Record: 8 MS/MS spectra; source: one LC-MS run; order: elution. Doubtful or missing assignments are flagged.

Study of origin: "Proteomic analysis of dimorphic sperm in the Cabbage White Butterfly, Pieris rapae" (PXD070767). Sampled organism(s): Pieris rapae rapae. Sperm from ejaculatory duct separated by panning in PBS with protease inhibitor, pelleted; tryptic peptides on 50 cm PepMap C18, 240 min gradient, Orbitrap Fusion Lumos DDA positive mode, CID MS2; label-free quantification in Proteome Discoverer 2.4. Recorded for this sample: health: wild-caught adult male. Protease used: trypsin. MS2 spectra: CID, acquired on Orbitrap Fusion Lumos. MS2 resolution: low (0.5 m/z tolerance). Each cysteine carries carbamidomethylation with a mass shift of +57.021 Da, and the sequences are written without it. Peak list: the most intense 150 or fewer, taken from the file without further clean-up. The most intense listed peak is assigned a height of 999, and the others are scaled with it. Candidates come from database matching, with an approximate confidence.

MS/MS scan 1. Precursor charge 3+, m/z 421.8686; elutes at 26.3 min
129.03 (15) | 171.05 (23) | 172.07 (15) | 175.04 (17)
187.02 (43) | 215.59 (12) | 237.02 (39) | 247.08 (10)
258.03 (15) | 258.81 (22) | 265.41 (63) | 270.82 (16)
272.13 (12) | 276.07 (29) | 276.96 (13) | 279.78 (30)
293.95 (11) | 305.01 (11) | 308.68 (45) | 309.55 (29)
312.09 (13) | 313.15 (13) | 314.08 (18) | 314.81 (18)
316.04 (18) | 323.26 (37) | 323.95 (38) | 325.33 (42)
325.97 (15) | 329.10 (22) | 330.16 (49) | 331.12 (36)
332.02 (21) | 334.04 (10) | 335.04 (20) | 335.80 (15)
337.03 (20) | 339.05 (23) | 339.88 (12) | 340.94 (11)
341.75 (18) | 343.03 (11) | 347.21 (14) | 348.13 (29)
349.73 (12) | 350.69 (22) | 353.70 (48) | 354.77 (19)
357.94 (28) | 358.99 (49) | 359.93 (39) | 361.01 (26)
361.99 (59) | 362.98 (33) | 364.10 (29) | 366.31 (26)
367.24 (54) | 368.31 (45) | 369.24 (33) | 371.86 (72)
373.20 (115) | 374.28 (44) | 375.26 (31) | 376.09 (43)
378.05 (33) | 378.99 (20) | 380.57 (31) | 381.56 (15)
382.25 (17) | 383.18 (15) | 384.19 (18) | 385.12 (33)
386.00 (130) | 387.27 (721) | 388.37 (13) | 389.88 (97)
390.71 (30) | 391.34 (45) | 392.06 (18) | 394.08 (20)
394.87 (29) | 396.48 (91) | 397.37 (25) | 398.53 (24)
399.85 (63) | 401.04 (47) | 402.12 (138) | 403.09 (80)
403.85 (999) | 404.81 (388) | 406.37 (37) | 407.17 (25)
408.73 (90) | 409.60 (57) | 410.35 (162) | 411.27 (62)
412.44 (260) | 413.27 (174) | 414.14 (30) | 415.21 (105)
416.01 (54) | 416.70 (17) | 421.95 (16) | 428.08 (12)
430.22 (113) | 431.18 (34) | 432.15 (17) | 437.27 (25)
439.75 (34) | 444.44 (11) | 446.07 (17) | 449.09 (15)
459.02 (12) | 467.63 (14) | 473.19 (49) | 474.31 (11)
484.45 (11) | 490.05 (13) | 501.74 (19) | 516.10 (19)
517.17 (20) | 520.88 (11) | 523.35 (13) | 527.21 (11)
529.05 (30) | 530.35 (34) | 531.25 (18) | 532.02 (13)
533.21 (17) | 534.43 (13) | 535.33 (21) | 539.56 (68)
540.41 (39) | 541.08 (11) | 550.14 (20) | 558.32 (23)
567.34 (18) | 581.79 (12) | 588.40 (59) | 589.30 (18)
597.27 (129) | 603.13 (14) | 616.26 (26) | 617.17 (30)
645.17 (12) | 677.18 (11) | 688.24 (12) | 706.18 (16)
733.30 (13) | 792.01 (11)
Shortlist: no confident match
Precursor neutral mass: 1262.584 Da

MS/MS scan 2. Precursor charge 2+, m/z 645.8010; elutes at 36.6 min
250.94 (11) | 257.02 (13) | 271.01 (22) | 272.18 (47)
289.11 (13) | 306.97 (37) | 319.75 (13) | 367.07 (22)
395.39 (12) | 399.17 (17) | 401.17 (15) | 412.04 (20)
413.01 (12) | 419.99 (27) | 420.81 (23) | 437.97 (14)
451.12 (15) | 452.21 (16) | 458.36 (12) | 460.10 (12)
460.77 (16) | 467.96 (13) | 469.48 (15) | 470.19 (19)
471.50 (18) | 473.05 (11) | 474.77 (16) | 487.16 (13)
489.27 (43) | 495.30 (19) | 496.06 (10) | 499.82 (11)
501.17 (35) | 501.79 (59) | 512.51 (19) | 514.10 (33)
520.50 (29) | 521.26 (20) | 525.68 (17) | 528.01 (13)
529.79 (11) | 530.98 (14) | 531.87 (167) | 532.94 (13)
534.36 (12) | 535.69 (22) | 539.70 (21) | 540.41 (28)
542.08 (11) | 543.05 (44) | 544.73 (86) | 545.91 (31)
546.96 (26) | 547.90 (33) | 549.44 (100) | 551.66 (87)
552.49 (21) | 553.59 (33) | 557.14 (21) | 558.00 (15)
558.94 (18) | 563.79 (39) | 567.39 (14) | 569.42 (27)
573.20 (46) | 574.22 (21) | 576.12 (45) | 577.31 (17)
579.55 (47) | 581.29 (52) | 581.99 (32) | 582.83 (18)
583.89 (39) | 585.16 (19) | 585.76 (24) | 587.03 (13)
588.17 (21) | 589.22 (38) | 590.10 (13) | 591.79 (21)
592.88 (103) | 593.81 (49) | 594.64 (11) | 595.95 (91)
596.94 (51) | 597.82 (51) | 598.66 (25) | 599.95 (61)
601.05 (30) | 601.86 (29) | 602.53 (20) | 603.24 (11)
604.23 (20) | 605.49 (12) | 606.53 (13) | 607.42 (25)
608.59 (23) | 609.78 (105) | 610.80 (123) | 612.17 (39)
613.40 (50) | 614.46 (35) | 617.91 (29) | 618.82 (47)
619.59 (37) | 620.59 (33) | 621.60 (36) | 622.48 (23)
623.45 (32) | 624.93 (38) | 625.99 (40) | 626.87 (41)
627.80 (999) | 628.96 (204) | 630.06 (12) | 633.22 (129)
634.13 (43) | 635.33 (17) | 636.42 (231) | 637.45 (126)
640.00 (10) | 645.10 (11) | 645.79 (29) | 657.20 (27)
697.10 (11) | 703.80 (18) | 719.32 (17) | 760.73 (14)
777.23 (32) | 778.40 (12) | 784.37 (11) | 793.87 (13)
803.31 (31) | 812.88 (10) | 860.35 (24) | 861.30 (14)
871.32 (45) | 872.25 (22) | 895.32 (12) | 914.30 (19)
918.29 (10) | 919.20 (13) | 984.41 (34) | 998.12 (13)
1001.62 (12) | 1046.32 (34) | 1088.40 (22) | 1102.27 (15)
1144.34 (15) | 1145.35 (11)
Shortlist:
1. STTSHDLEICK - 0.95
Precursor mass error: -3.7 ppm
Precursor neutral mass: 1289.587 Da
Ion assignments: 272.18 = b3-H2O, 514.10 = b5, 549.44 = y4, 551.66 = y9^2, 871.32 = b8, 872.25 = b8+i

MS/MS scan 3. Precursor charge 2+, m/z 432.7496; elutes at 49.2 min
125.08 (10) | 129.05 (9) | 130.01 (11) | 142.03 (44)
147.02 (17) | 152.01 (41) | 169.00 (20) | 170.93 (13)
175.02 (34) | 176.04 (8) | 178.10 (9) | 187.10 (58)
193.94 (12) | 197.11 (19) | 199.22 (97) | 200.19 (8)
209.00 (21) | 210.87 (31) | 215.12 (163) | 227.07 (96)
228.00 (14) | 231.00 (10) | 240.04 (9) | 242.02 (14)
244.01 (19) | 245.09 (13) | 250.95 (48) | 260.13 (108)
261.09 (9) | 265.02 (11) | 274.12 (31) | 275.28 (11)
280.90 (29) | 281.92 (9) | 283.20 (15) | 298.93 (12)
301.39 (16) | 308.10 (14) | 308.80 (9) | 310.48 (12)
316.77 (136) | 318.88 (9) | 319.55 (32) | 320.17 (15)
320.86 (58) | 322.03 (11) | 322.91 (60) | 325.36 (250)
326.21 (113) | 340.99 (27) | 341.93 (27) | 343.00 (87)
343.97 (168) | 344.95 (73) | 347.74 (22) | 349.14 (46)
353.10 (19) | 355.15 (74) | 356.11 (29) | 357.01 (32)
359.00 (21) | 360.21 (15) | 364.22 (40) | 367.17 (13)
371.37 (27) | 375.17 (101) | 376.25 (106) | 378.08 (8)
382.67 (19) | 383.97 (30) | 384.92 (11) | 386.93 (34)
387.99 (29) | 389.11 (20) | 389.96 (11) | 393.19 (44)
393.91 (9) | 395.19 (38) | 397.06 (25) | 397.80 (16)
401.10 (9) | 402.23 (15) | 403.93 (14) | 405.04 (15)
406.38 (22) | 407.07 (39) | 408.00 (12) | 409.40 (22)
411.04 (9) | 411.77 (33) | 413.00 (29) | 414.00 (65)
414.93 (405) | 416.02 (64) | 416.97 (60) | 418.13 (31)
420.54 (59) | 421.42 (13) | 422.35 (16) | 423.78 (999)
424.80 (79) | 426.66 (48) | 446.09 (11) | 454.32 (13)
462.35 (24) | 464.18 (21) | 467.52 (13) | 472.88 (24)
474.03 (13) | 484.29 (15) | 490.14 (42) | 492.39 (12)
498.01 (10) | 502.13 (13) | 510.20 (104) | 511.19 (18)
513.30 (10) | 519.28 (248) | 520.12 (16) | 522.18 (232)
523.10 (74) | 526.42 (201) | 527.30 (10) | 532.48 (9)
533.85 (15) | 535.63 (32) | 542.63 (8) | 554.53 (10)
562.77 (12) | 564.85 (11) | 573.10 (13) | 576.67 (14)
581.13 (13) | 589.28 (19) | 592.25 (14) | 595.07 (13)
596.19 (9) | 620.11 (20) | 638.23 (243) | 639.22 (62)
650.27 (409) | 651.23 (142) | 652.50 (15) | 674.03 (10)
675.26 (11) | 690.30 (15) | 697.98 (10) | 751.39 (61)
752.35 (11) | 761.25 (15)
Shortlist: not identified
Precursor neutral mass: 863.485 Da

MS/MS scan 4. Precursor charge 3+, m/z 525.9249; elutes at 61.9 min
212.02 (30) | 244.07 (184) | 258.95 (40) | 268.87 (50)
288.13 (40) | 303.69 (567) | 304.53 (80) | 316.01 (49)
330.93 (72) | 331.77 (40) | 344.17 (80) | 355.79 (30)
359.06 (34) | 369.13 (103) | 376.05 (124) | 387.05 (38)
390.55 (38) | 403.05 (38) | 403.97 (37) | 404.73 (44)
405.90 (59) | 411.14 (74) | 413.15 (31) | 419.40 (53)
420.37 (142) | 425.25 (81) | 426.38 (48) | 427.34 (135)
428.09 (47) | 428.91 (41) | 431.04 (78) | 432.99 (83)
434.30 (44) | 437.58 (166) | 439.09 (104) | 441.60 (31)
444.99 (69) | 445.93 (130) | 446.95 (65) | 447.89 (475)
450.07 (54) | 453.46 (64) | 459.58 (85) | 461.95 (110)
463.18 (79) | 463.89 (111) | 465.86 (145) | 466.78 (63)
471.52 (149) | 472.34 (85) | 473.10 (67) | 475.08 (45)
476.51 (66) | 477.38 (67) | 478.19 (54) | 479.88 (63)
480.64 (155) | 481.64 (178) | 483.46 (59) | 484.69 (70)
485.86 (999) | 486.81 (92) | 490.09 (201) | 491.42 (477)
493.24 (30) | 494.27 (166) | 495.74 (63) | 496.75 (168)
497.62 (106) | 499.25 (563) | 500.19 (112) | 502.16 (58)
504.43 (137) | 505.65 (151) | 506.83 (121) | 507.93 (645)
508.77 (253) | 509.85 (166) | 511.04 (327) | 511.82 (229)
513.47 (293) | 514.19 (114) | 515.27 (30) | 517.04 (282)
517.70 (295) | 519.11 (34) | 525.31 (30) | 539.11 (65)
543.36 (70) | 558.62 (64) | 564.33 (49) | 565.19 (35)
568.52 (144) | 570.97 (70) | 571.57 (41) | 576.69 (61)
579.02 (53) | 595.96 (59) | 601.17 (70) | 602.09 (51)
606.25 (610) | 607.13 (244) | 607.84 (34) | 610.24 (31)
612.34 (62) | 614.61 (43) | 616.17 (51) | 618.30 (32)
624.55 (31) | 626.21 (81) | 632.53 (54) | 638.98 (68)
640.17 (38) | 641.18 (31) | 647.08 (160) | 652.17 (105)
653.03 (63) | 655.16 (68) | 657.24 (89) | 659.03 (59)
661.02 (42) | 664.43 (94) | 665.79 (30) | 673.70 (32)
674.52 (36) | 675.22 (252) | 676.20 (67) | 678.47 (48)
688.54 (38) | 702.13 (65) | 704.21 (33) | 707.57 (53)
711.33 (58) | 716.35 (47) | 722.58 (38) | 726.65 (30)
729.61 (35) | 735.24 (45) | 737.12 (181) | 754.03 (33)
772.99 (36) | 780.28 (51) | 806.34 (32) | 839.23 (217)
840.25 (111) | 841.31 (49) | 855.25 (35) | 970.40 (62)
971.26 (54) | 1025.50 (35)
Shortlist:
1. KGPPESGWMPGFGTK - 0.45
Precursor neutral mass: 1574.753 Da
Ion assignments: 303.69 = y6^2, 369.13 = y7^2, 420.37 = b8^2, 461.95 = y8^2, 485.86 = b9^2, 606.25 = y6, 607.13 = y6+i, 647.08 = y12^2, 737.12 = y7, 839.23 = b8, 840.25 = b8+i

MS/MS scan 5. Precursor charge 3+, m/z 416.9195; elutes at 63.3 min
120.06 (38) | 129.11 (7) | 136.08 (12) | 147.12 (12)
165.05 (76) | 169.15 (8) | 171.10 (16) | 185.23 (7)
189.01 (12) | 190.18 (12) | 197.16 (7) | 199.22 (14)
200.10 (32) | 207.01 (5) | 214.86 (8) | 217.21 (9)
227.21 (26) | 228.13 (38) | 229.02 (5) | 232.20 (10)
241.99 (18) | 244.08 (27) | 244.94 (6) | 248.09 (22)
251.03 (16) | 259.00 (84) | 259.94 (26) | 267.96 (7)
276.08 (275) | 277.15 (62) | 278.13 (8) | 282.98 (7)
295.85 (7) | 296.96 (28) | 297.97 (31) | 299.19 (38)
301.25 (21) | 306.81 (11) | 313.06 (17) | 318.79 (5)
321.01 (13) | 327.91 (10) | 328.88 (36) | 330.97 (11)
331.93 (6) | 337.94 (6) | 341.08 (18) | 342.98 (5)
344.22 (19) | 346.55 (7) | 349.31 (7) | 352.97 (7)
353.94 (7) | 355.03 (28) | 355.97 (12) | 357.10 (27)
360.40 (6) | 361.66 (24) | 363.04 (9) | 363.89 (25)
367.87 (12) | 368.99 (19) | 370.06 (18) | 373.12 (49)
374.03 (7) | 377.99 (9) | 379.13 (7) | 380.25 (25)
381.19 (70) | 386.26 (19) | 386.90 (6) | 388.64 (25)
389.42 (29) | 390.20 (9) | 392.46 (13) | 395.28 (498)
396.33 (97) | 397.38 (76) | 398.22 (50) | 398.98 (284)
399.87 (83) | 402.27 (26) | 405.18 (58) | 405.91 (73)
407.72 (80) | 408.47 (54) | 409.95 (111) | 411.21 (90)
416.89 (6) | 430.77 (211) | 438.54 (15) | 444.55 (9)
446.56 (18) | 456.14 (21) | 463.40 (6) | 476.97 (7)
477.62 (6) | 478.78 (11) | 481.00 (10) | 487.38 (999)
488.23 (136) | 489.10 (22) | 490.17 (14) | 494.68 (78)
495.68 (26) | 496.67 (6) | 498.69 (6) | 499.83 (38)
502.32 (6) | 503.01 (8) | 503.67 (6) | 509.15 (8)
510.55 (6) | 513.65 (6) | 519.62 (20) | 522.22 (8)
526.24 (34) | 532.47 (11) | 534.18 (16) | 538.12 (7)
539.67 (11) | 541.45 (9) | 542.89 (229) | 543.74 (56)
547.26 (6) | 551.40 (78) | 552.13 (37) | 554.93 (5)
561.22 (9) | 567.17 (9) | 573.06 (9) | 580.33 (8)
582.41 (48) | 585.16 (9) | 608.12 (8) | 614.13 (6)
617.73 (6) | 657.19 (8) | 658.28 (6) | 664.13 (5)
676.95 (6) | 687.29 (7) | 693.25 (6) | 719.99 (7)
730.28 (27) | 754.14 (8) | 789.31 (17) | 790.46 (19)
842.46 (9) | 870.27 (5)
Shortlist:
1. FQLAPVHVIPK - 0.98
Precursor mass error: -1.9 ppm
Precursor neutral mass: 1247.737 Da
Ion assignments: 244.08 = y2, 248.09 = a2, 259.00 = b2-NH3, 276.08 = b2, 357.10 = y3, 395.28 = y7^2, 411.21 = p-H2O^3, 430.77 = y8^2, 487.38 = y9^2, 542.89 = b10-H2O^2 or y10-NH3^2, 551.40 = y10^2

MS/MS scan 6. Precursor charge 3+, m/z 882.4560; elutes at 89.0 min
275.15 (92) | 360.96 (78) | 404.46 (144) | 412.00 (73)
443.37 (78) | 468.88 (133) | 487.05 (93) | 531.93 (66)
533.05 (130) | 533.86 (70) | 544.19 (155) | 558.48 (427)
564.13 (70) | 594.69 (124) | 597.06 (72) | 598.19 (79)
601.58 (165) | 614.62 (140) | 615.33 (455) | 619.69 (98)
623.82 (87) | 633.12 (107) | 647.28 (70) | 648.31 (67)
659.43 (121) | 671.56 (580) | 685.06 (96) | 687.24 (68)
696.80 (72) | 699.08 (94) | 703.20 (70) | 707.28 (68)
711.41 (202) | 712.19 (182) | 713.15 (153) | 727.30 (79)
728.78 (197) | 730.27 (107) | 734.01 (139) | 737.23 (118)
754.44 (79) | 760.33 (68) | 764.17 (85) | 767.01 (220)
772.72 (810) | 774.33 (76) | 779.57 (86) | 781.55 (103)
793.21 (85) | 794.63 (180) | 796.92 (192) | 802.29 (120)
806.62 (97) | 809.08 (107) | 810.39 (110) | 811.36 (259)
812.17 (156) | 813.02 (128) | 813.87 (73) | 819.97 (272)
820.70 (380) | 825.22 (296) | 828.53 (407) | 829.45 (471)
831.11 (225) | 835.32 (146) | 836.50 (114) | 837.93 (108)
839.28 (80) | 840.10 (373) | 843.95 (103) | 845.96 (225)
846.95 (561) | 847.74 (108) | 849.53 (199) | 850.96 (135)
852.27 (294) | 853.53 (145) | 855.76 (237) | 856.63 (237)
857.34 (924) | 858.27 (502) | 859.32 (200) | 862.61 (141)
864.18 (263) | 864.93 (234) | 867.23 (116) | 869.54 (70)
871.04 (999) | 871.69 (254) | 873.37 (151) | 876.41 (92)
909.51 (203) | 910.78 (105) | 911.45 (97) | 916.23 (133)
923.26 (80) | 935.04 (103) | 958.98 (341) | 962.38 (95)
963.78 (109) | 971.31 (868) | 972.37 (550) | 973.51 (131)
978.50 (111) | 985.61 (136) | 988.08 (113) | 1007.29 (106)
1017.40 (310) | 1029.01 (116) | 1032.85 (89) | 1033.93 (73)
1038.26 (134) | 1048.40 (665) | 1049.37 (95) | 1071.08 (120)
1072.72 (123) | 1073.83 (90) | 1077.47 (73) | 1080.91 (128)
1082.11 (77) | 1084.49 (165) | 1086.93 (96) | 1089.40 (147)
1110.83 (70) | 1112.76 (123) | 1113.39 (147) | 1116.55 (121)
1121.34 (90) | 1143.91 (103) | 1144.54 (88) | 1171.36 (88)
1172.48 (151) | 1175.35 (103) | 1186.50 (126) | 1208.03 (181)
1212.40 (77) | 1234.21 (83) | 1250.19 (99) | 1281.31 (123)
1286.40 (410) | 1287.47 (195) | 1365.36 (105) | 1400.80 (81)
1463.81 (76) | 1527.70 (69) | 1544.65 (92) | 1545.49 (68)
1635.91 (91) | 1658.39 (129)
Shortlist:
1. QPLFQDVPAHLIDSINPNIEEQK - 0.99
Precursor mass error: -1.3 ppm
Precursor neutral mass: 2644.346 Da
Ion assignments: 275.15 = y2, 533.05 = y4, 623.82 = b11^2, 671.56 = b12-H2O^2, 760.33 = y6, 781.55 = b14^2, 810.39 = b7-H2O, 828.53 = b7, 837.93 = b15^2, 839.28 = y7-H2O, 840.10 = y22^3, 857.34 = y7, 858.27 = y7+i, 909.51 = y16^2, 958.98 = y17^2, 971.31 = y8, 972.37 = y8+i, 1084.49 = y9, 1171.36 = y10, 1250.19 = b22^2 or y22-H2O^2, 1286.40 = y11, 1287.47 = y11+i

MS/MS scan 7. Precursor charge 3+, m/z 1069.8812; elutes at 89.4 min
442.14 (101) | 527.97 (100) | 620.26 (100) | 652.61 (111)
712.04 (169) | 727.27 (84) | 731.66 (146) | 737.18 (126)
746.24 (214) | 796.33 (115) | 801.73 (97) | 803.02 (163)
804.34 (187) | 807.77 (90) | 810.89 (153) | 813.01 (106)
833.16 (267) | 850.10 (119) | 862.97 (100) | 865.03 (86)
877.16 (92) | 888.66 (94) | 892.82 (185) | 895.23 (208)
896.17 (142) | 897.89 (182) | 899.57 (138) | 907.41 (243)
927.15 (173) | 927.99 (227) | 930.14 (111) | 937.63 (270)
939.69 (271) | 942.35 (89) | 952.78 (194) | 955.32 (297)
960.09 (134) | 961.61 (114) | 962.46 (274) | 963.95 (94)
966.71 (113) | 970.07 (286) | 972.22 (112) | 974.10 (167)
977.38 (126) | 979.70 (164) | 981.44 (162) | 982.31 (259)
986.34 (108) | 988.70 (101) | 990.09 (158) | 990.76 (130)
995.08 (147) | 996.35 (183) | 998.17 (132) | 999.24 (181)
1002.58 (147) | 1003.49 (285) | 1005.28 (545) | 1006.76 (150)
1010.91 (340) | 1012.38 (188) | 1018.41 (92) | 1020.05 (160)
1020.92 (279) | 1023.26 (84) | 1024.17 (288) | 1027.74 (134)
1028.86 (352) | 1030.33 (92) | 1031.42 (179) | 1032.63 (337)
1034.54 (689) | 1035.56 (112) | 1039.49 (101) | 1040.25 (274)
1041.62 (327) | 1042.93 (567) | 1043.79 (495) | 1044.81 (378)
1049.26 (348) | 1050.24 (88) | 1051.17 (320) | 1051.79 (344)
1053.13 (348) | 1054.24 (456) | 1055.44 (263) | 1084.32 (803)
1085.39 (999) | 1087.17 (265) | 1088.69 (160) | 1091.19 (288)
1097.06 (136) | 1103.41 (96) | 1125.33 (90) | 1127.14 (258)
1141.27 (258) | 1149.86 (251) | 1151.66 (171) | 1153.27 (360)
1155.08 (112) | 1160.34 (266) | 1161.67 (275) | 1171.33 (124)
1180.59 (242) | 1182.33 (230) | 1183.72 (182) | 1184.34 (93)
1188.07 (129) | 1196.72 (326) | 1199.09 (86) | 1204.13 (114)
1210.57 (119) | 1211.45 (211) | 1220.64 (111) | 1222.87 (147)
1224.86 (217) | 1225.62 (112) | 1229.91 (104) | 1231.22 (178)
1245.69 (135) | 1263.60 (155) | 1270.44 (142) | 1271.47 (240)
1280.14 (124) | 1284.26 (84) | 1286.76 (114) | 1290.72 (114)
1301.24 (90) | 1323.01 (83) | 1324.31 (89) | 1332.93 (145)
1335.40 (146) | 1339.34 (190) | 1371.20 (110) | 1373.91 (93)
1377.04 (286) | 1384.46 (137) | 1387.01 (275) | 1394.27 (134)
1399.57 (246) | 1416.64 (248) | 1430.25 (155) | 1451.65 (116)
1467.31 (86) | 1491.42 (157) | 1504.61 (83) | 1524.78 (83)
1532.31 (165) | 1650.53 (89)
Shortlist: no reliable match
Precursor neutral mass: 3206.622 Da

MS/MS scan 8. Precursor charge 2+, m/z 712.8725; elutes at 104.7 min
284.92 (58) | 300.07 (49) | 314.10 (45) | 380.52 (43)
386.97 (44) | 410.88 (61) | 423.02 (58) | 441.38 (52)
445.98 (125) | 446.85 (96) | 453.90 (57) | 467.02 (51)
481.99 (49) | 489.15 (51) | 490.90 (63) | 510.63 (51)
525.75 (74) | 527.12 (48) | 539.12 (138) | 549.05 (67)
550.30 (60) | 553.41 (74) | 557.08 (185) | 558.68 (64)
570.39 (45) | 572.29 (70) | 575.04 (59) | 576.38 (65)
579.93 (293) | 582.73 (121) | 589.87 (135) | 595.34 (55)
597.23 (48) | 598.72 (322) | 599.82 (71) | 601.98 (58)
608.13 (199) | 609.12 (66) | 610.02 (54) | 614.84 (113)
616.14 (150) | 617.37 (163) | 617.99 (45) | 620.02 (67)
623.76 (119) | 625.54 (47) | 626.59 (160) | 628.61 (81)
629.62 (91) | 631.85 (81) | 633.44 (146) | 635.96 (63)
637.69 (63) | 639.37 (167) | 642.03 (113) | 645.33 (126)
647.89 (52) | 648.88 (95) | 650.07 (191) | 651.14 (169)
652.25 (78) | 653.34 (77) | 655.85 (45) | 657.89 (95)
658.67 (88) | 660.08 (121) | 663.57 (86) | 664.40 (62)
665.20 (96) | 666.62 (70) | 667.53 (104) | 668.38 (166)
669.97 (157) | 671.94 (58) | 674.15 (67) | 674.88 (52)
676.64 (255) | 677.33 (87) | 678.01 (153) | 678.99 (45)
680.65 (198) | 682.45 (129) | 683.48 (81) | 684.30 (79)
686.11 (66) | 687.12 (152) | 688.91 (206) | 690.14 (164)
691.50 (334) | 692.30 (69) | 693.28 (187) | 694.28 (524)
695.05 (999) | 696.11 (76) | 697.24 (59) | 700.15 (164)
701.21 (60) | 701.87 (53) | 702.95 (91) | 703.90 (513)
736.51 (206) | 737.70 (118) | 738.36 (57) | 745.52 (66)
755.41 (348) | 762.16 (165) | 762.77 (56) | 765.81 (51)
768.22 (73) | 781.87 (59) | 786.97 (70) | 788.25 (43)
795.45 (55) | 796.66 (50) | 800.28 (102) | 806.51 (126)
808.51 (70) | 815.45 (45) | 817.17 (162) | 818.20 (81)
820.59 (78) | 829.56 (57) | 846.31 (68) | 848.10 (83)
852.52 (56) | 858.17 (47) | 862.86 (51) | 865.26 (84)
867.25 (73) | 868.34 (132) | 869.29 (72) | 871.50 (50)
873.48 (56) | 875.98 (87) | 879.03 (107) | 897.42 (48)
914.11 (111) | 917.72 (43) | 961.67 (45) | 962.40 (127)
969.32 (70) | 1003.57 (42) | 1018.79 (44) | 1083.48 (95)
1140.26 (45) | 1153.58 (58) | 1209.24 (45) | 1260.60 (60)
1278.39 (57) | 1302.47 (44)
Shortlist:
1. DIINTIFGEFQK - 0.80
Precursor neutral mass: 1423.730 Da
Ion assignments: 314.10 = a3, 539.12 = b5-H2O, 557.08 = b5, 598.72 = y10^2, 608.13 = y5, 609.12 = y5+i, 703.90 = p-H2O^2, 755.41 = y6, 800.28 = b7-NH3, 817.17 = b7, 818.20 = b7+i, 868.34 = y7, 869.29 = y7+i, 969.32 = y8, 1083.48 = y9, 1278.39 = b11